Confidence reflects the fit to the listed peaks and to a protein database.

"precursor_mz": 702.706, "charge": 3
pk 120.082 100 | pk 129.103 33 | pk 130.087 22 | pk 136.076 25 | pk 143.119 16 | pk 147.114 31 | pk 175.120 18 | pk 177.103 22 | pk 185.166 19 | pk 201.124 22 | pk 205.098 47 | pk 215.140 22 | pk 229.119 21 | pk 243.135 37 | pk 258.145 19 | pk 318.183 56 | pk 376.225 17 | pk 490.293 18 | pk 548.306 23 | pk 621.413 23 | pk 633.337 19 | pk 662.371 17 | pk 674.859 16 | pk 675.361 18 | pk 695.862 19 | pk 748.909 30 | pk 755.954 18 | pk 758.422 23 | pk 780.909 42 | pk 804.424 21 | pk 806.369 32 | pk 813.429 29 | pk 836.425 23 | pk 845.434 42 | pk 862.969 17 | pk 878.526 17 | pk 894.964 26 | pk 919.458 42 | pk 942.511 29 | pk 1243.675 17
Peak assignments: 120.082 -> imm. F, 129.103 -> y1-18, 130.087 -> y1-17, 147.114 -> y1, 177.103 -> a2, 201.124 -> int. TV, 205.098 -> b2, 215.140 -> int. IT, 229.119 -> int. VE, 258.145 -> y2-17, 318.183 -> b3, 376.225 -> y3, 548.306 -> y5, 695.862 -> y12(2+), 748.909 -> y14-64(2+), 780.909 -> y14(2+), 813.429 -> y15-64(2+), 836.425 -> y15-18(2+), 845.434 -> y15(2+), 862.969 -> y16-64(2+), 894.964 -> y16(2+), 942.511 -> y8, 1243.675 -> y11
Hits:
* FGIVEGLM(+15.99)TTVH(+57.02)SITATQK - fair, 70%
Observed mass: 2105.096 Da

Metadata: The sample was sourced from Arabidopsis thaliana. Sample conditions: strain: Col-0; genotype: wild type; material: seedlings (cotyledons); treatment: lincomycin; time: 6 days after sowing; extract: soluble protein fraction. Protein digestion was performed with trypsin. Instrument for these spectra: Q Exactive.